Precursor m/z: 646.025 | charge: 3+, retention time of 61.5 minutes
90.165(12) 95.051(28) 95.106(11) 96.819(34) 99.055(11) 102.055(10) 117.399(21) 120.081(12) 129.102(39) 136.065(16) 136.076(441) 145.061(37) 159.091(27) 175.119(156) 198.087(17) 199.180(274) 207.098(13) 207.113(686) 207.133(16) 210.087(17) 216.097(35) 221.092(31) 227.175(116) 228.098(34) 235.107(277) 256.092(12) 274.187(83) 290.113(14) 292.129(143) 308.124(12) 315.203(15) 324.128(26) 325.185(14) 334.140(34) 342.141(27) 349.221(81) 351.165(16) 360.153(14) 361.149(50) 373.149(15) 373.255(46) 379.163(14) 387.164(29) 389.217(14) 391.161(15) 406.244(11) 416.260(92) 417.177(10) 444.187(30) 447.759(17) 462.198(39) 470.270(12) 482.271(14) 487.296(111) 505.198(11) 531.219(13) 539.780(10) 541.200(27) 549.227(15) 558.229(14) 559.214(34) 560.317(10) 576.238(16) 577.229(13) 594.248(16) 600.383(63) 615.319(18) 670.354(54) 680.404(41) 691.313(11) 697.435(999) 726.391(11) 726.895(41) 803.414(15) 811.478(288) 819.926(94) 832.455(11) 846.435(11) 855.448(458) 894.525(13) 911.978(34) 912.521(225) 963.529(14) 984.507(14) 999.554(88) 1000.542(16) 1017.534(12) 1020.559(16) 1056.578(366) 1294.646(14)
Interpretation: IIAGEIQARPEQVDAAVR [near certain]
Modified residues: none
Bond coverage: 9 of 17
Residues the ladder does not order: G4-E5, Q7-R9, P10-D14
Fragment assignments: [(855.448, "y16(2+)"), (199.180, "a2"), (175.119, "y1"), (227.175, "b2"), (819.926, "y15(2+)"), (416.260, "y4"), (274.187, "y2"), (670.354, "y12(2+)"), (726.895, "y13(2+)"), (911.978, "y17(2+)"), (984.507, "y9"), (846.435, "y16-H2O(2+)"), (102.055, "Imm-E")]
Further peaks fit a co-eluting peptide: AYGSTNPINVVR, charge 2, m/z 645.84; its peaks: b2 235.107, b3 292.129, y3 373.255, y4 487.296, b6 594.248, y5 600.383, y6 697.435, y7 811.478, y8 912.521, y9 999.554, y10 1056.578

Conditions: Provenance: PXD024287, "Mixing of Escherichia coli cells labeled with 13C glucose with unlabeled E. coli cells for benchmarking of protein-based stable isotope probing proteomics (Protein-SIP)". Origin (species): Escherichia coli. Benchmark for protein-based stable isotope probing (Protein-SIP) algorithms. Escherichia coli was grown to near-complete labeling on M9 glucose in which 1% or 10% of the glucose was single-carbon (13C2) or fully labeled (13C1-6) 13C glucose, in triplicate cultures. Labeled cells were then mixed with unlabeled cells at fixed ratios (50% to 99% unlabeled) to test quantification of partial labeling. Conditions of this sample: strain: K-12; material: cell pellet; medium: M9 minimal medium with glucose. Protein digestion was performed with trypsin. Fragmentation by HCD; spectra measured on Q Exactive Plus.